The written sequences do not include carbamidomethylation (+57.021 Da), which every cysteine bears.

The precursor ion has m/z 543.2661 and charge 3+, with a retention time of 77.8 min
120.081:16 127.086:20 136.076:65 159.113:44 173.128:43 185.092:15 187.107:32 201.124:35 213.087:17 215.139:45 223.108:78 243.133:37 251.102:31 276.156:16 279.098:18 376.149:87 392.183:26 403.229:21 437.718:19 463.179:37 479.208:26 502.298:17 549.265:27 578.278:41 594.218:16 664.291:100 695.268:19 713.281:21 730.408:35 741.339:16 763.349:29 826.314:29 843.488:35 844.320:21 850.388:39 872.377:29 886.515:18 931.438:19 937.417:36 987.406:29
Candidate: VSLYDLSSVDSWEK
How sure: 99%
Other candidates: none found
PTMs: none
Formula: C73H110N16O26
Calculated monoisotopic mass: 1626.7777 Da
Matched intensity: 43%
Cleavages seen: 8 of 13
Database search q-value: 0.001
From protein: Transient receptor potential cation channel subfamily V member 2 (Trpv2, Q9WUD2)
Taxon: Rattus norvegicus
Precursor neutral mass: 1626.776 Da
Peak identities:
276.156 → y2
549.265 → y4
664.291 → y5
763.349 → y6
850.388 → y7
937.417 → y8
187.107 → b2
578.278 → b5
223.108 → y3-NH3 2+
159.113 → a2
392.183 → LYD internal
479.208 → SLYD internal
136.076 → immonium Y
Probably mixed in: EIIDLVLDR/2 at m/z 543.31, with b2 243.133, y3 403.229, y4 502.298, y6 730.408, y7 843.488

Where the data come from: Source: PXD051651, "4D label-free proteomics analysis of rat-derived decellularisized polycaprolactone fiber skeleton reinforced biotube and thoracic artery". Organism(s): Rattus norvegicus. Recorded for this sample: material: decellularized polycaprolactone fiber reinforced biotube. enzyme=trypsin. Recorded with HCD fragmentation (instrument: Orbitrap Fusion).